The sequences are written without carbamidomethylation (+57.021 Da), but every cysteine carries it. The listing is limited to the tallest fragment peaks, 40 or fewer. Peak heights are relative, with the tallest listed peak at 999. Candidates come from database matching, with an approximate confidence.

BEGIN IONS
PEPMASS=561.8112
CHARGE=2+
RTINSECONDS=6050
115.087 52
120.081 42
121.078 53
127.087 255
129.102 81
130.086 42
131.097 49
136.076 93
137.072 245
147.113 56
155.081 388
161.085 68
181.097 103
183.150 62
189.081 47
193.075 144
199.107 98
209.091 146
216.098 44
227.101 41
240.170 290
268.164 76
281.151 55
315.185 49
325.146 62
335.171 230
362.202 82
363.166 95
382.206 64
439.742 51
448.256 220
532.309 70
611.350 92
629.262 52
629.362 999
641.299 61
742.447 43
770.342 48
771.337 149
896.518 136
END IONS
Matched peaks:
* 147.11 = y1 +K
* 362.20 = y3 +NT
* 532.31 = y5 +GI
* 629.36 = y6 +P
* 315.19 = y6^2+
* 742.45 = y7 +L
* 896.52 = y9 +GP
* 227.10 = b2 +EP
* 129.10 = y1-H2O
* 130.09 = y1-NH3
* 611.35 = y6-H2O
* 209.09 = b2-H2O
* 363.17 = b4-H2O
* 199.11 = a2
* 268.16 = GPL internal
* 382.21 = PGIN internal
Leading candidate: EPGPLPGINTK (0.65); alternatively EPGPLPGLNTK (0.35)
Neutral mass: 1121.608 Da

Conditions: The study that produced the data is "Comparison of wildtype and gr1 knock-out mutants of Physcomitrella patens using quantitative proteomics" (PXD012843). Taxonomy: Physcomitrium patens. Sample conditions: material: protonema; treatment: high light; time: 1 h; mixed genotypes: wild type background (plastid roGFP2 sensor line) and gr1 knockout. The protein sample was treated with trypsin for digestion. For these measurements the instrument was Q Exactive and fragmentation was done by HCD.